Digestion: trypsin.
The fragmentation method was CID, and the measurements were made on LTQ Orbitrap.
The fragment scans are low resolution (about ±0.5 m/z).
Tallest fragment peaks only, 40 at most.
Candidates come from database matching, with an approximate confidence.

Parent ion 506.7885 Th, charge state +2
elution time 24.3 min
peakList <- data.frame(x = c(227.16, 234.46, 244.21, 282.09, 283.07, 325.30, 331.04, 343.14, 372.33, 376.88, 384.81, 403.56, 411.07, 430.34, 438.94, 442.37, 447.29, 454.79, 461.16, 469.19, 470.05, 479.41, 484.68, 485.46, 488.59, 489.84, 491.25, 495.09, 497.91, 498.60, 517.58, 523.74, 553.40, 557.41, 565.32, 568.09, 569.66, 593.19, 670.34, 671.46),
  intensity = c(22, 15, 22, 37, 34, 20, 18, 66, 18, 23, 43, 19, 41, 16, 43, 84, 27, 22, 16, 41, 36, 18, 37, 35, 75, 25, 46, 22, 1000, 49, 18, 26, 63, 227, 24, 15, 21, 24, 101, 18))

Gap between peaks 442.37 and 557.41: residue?
A gap of 115.04 fits aspartate (D), residue mass 115.03.

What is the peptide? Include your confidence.
1) QDVIDPVVK | 95%

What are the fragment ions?
b2-NH3 (227.16), b2 (244.21), b3 (343.14), y4 (442.37), precursor-H2O++ (497.91), b5-H2O (553.40), y5 (557.41), y6 (670.34), y6 13C (671.46)

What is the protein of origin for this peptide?
DUF948 domain-containing protein (ACWI_25790, A0A1F2PEY7, Acetobacterium wieringae), residues 89 to 97.

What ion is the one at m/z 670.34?
Ion: y6. m/z: 670.34. Corresponds to the last 6 residues (IDPVVK), charge 1+.